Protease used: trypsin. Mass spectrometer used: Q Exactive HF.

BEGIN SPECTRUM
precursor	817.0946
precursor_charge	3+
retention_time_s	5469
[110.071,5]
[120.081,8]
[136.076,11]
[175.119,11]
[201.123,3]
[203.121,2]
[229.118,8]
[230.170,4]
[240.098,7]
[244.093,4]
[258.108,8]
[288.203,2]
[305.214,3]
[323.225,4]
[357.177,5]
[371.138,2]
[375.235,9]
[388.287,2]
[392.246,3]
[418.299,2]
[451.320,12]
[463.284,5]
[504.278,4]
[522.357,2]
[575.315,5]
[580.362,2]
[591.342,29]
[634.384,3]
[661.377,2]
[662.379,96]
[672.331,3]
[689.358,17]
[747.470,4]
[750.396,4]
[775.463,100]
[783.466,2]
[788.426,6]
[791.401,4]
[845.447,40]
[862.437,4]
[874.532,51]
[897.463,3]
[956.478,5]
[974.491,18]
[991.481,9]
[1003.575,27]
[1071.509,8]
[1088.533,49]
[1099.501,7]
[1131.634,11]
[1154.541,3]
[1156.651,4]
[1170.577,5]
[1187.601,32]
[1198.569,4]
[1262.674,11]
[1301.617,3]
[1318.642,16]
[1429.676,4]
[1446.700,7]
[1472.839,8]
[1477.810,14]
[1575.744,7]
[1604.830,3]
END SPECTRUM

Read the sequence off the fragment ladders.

The neutral mass is 2448.262 Da for the 3+ precursor at m/z 817.0946.

With water plus a proton (19.018) as the starting point, the y ladder from the C-terminus reads:
y1 175.119: +156.101 = R
y2 288.203: +113.084 = L/I
y3 375.235: +87.032 = S
y4 504.278: +129.043 = E
y5 575.315: +71.037 = A
y6 689.358: +114.043 = N
y7 788.426: +99.068 = V
y8 845.447: +57.021 = G
y9 974.491: +129.044 = E
y10 1088.533: +114.042 = N
y11 1187.601: +99.068 = V
y12 1318.642: +131.041 = M
y13 1446.700: +128.058 = Q
y14 1575.744: +129.044 = E
Last y -> MH+ (whole peptide): 873.53 = a stretch of undetermined residues

Stepping through the b ions from the N-terminus, beginning from a proton (1.007):
b1 392.246: +391.239 = S with the terminal +304.21
b2 463.284: +71.038 = A
b3 591.342: +128.058 = Q
b4 662.379: +71.037 = A
b5 775.463: +113.084 = L/I
b6 874.532: +99.069 = V
b7 1003.575: +129.043 = E
b8 1131.634: +128.059 = Q
b9 1262.674: +131.040 = M
b(n) 1604.830: +342.156 = a stretch of undetermined residues

Peptide matched to the spectrum: [TMTpro]-SAQALVEQMVNEGVNAESIR, computed mass 2448.260 Da. The steps do not tell L from I, so the letters chosen there are not shown by the ladders.

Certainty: very high
Fragment assignments: y1 175.119 | SI internal 201.123 | VE internal 229.118 | EQ-H2O internal 240.098 | NE internal 244.093 | EQ internal 258.108 | y2 288.203 | cleaved tag 305.214 | VEQ internal 357.177 | y3 375.235 | b1 392.246 | b2 463.284 | y4 504.278 | y5 575.315 | b3 591.342 | a4 634.384 | b4 662.379 | y6-NH3 672.331 | y6 689.358 | a5 747.470 | b5 775.463 | y7 788.426 | y8 845.447 | b6 874.532 | y9-H2O 956.478 | y9 974.491 | b7 1003.575 | y10-NH3 1071.509 | y10 1088.533 | b8 1131.634 | y11-NH3 1170.577 | y11 1187.601 | b9 1262.674 | y12-NH3 1301.617 | y12 1318.642 | y13-NH3 1429.676 | y13 1446.700 | y14 1575.744 | b12 1604.830